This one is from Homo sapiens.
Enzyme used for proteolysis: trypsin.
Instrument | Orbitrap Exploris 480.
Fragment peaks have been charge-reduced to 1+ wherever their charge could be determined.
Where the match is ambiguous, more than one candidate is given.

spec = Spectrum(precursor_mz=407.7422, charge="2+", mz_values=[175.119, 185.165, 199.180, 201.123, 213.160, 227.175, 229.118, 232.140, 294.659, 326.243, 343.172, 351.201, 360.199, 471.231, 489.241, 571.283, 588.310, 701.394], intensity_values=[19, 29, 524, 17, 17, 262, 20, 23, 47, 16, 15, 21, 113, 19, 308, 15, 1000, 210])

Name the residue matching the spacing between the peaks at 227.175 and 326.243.
The separation is 99.068, consistent with valine (V) at residue mass 99.068.

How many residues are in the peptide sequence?
A total of 7 residues.

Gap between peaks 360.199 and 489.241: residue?
The separation is 129.042, consistent with glutamate (E) at residue mass 129.043.

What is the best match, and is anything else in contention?
LLVEQGR (almost certain)

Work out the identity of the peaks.
y1 175.119
y2 232.140
y3 360.199
y4 489.241
y5 588.310
y5 2+ 294.659
y6 701.394
y6 2+ 351.201
b2 227.175
b3 326.243
y3-NH3 343.172
y4-H2O 471.231
y5-NH3 571.283
a2 199.180
int(LV-CO) 185.165
int(VE-CO) 201.123
int(LV) 213.160
int(VE) 229.118

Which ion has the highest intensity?
Ion y5 is the peak at m/z 588.310: the last 5 residues (VEQGR), charge 1+.